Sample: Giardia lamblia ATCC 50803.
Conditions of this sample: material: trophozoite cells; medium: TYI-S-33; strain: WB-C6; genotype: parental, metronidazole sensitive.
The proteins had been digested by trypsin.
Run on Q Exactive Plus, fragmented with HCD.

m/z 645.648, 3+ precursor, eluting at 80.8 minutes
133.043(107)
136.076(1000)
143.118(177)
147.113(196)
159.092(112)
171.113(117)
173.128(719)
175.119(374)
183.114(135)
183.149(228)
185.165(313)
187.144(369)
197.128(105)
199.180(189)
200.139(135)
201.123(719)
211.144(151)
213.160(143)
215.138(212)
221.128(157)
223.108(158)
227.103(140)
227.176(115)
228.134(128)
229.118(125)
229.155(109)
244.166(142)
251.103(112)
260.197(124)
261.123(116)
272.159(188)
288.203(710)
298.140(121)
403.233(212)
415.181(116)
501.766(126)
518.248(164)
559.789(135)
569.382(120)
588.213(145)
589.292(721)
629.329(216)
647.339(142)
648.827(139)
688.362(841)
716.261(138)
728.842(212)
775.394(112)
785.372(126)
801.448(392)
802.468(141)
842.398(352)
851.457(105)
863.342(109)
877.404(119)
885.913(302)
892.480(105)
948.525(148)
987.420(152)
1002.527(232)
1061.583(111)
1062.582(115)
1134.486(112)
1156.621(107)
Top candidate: SIAPSC(cam)AGDQFLVADDLR 99%
Mods: carbamidomethylation on C6
Formula: C82H131N23O29S
Theoretical neutral mass: 1933.9204 Da
Matched intensity: 47%
Protein match: Serine/threonine-protein phosphatase 2A 55 kDa regulatory subunit B (GL50803_004079, A8BD05)
Neutral mass: 1933.922 Da
Termini: one end was not made by the enzyme
Peak labels: 688.362 -> y6, 589.292 -> y5, 201.123 -> b2, 173.128 -> a2, 288.203 -> y2, 801.448 -> y7, 175.119 -> y1, 185.165 -> internal-LV-CO, 403.233 -> y3, 272.159 -> b3, 143.118 -> internal-VA-CO, 987.420 -> b10, 948.525 -> y8, 213.160 -> internal-LV, 244.166 -> a3, 183.114 -> b2-H2O, 229.118 -> internal-DL, 171.113 -> internal-VA, 415.181 -> internal-ADDL, 1134.486 -> b11, 133.043 -> imm(C(cam))